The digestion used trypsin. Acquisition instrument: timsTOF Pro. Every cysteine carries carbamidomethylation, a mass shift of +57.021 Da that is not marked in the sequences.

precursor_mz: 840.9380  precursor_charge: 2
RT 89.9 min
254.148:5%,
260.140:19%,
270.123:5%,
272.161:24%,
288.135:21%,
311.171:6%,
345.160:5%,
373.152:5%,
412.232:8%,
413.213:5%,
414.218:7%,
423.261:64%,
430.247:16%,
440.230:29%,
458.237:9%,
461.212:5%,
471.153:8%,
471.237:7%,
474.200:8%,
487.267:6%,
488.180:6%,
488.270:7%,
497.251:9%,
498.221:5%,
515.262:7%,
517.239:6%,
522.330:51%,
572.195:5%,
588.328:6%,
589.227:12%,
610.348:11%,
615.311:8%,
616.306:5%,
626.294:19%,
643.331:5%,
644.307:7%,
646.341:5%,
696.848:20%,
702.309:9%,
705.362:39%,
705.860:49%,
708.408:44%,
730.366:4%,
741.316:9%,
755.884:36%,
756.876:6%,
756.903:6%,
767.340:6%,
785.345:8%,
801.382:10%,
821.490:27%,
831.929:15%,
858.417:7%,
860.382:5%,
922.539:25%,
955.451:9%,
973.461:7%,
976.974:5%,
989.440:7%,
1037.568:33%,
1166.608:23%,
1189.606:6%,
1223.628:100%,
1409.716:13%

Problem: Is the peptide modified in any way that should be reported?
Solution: Negative.

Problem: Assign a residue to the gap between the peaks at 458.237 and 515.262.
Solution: The difference is 57.025, which corresponds to glycine (G), residue mass 57.021.

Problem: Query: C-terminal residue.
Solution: Lysine, K.

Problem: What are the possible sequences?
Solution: GITWGEDTLWVYLK 0.99

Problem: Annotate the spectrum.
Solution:
y3: 423.261
y4: 522.330
y5: 708.408
y6: 821.490
y7: 922.539
y8: 1037.568
y9: 1166.608
y10: 1223.628
y11: 1409.716
y11++: 705.362
y12++: 755.884
b3: 272.161
b4: 458.237
b5: 515.262
b6: 644.307
b8: 860.382
b9: 973.461
y11-NH3++: 696.848
b3-H2O: 254.148
b4-H2O: 440.230
b5-H2O: 497.251
b6-H2O: 626.294
b7-H2O: 741.316
b9-H2O: 955.451
a4: 430.247
a5: 487.267
a6: 616.306
parent-H2O++: 831.929
internal TW-CO: 260.140
internal TW-H2O: 270.123
internal TW: 288.135
internal WGE: 373.152
internal TWGE: 474.200
internal WGED: 488.180
y11++ M+1: 705.860

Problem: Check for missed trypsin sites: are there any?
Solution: Zero.

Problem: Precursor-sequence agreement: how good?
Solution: Theoretical m/z = 840.9352, thus error = +3.3 ppm.

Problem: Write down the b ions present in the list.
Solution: b3, b4, b5, b6, b8 and b9.

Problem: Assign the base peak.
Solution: At m/z 1223.628: y10, corresponding to the last 10 residues (GEDTLWVYLK), charge 1+.